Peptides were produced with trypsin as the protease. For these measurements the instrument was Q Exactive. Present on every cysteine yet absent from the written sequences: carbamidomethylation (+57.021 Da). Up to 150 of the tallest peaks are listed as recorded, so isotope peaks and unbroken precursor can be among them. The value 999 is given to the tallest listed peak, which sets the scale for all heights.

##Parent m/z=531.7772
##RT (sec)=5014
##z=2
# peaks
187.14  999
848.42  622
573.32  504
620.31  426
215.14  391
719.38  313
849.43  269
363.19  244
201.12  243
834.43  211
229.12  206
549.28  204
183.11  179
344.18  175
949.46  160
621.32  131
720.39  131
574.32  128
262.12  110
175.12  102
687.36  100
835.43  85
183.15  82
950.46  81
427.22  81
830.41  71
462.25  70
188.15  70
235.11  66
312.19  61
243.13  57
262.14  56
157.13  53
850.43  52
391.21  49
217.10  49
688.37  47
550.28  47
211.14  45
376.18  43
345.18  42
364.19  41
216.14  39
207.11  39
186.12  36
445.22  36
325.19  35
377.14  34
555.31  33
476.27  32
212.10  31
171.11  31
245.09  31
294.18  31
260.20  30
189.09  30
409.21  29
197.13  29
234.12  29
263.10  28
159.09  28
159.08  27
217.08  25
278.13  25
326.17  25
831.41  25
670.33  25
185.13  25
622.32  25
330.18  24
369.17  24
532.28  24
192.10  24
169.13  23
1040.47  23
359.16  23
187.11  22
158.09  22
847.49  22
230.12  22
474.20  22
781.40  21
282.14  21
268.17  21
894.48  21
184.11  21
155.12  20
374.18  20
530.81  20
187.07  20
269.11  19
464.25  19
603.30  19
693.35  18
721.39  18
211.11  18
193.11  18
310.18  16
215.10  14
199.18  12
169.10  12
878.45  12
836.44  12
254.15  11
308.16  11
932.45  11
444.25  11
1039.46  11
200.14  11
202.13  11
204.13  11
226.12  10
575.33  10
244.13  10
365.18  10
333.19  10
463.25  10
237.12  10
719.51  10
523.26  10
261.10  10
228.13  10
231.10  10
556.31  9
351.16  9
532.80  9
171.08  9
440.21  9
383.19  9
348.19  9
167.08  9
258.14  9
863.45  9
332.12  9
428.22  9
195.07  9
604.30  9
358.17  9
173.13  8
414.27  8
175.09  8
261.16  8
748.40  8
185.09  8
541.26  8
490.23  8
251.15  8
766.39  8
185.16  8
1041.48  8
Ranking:
* LDFNPITDK: 99%
Elemental formula: C48H75N11O16
Theoretical neutral mass: 1061.5393 Da
Explained intensity: 30%
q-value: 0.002
Assigned peaks: a2 201.12, a2 iso1 202.13, b2-H2O 211.11, b2 229.12, y2-H2O 244.13, y2 262.14, internal-PIT-H2O 294.18, internal-PIT 312.19, internal-NPI 325.19, y3-H2O 345.18, a3 348.19, b3-H2O 358.17, y3 363.19, y3 iso1 364.19, b3 376.18, internal-DFN 377.14, y7-NH3++ 409.21, internal-PITD 427.22, internal-PITD iso1 428.22, internal-DFNP 474.20, y4 476.27, b4 490.23, parent-NH3++ 523.26, y5-H2O 555.31, y5-H2O iso1 556.31, y5 573.32, y5 iso1 574.32, y5 iso2 575.33, y6-NH3 670.33, y6 687.36, y6 iso1 688.37, y7 834.43, y7 iso1 835.43, y7 iso2 836.44, y8 949.46, y8 iso1 950.46